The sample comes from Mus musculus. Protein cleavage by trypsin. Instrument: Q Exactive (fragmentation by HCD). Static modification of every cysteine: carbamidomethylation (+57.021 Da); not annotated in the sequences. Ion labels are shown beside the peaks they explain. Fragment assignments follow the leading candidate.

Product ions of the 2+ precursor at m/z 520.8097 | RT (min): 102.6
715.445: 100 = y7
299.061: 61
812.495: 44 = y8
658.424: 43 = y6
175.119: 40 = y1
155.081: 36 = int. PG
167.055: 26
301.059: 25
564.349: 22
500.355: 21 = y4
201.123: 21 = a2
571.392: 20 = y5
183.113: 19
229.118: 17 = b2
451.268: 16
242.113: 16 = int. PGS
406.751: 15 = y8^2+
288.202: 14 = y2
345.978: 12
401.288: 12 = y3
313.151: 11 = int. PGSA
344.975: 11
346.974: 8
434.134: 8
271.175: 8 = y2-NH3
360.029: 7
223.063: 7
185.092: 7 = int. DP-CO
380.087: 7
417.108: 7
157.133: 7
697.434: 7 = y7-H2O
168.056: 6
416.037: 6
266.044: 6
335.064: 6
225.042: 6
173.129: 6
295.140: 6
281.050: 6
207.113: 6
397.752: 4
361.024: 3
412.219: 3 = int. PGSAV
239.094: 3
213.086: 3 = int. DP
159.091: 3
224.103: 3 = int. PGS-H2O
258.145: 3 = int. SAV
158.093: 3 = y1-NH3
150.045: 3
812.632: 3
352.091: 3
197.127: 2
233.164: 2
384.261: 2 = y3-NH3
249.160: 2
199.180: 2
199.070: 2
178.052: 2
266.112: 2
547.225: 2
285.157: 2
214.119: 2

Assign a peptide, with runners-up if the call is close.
{"LDPGSAVLLR": 0.99}

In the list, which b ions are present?
b2.

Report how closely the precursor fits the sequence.
The m/z calculates to 520.8086, so the error is +2.2 ppm.

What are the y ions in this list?
y1, y2, y3, y4, y5, y6, y7 and y8.